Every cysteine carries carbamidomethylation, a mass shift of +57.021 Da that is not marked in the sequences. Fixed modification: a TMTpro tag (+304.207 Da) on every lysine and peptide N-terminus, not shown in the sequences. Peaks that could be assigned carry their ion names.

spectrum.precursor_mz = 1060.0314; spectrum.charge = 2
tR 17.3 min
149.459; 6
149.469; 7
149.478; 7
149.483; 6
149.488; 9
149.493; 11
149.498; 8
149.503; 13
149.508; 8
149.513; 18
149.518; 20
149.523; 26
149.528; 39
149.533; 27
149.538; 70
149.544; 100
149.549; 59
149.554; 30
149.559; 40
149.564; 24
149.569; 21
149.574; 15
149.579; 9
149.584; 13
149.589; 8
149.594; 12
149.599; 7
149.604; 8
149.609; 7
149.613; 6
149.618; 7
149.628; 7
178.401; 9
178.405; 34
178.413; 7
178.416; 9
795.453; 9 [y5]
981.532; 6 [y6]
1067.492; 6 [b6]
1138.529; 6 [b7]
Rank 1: SCVQCQAWGTGEK
Match confidence: 0.90
Mods: only the fixed ones
Share of listed intensity explained: 4%
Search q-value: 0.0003

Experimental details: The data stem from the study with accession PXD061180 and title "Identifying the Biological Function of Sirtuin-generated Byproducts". Sample from Homo sapiens. Proteolysis: trypsin. Spectra were recorded on Orbitrap Fusion Lumos using HCD fragmentation.